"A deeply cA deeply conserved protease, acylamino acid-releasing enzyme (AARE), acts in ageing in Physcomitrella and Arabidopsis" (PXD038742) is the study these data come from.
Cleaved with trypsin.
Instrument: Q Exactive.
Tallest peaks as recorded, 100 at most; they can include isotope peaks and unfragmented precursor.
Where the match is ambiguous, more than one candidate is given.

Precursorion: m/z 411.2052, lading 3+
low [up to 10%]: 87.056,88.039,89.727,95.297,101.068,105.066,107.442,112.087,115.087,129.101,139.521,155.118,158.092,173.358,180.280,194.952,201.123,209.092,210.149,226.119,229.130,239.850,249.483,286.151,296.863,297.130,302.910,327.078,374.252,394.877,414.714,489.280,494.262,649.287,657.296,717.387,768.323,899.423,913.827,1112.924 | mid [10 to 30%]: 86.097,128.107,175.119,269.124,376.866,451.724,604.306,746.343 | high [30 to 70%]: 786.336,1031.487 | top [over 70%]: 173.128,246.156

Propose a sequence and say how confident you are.
SIERPSNSDAR
Certainty: 99%

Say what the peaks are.
86.097 imm L/I, 87.056 imm N, 88.039 imm D, 112.087 imm R-NH3, 158.092 y1-NH3, 173.128 a2, 175.119 y1, 201.123 b2, 229.130 y2-NH3, 246.156 y2, 286.151 int. ER, 451.724 y8++, 649.287 y6, 746.343 y7, 1031.487 y9

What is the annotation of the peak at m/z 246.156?
m/z 246.156, ion y2, the last 2 residues (AR), charge 1+.

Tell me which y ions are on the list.
y1, y2, y6, y7, y8 and y9.